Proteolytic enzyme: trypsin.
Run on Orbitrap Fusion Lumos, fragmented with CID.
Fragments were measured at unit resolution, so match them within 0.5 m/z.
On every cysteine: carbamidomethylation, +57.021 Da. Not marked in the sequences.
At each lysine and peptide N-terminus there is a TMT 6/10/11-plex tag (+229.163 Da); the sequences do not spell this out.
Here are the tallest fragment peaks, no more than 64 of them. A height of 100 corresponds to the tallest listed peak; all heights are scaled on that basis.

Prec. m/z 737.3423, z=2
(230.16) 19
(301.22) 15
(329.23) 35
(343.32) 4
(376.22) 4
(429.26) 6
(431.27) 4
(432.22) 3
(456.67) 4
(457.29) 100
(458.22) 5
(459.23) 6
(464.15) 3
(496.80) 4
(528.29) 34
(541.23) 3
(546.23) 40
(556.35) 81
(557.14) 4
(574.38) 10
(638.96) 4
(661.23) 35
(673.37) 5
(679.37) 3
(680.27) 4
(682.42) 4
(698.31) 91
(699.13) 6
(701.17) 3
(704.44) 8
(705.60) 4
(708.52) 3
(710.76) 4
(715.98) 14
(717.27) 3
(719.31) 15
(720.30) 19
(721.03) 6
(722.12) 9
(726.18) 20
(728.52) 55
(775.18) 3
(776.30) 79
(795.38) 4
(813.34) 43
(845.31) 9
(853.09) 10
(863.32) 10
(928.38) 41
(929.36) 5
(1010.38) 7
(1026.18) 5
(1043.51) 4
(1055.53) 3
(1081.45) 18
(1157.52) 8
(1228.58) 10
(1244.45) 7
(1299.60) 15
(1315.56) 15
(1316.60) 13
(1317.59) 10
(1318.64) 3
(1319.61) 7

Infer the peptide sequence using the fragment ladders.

The precursor at m/z 737.3423 with charge 2+ has a neutral mass of 1472.670 Da.

y-ion series, C-terminus onward, starting at 19.018 (water plus a proton):
y ion 464.15: +445.13 = a gap that this step does not resolve
y ion 698.31: +234.16 = tentatively A + Y, or F + S, or H + P, or M(+15.99) + S, order unknown
y ion 813.34: +115.03 = D
y ion 928.38: +115.04 = D
y ion 1043.51: +115.13 = D
y ion 1157.52: +114.01 = N
Beyond the last y ion, up to the whole peptide (MH+): 316.16 = S with the terminal +229.16

Beginning at a proton (1.007), read the b ions from the N-terminus:
b2 431.27: +430.26 = tentatively N + S, after taking off the terminal +229.16, order unknown
b3 546.23: +114.96 = D
b4 661.23: +115.00 = D
b5 776.30: +115.07 = D
b6 863.32: +87.02 = S
b7 1010.38: +147.06 = F
b8 1081.45: +71.07 = A
b9 1228.58: +147.13 = F
b10 1299.60: +71.02 = A
Going from the last b ion to the whole peptide (MH+ minus water): 156.07 = R

Assigned peptide SNDDDSFAFAR, theoretical mass 1472.673 Da.

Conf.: almost certain
Identified fragments:
y4	464.15
y6	698.31
y7	813.34
y8	928.38
y9	1043.51
y10	1157.52
b2	431.27
b3	546.23
b4	661.23
b5	776.30
b6	863.32
b7	1010.38
b8	1081.45
b9	1228.58
b10	1299.60
y3-NH3	376.22
y6-H2O	680.27
y7-H2O	795.38
b3-H2O	528.29
b6-H2O	845.31
precursor-H2O^2	728.52
y6 13C	699.13
y8 13C	929.36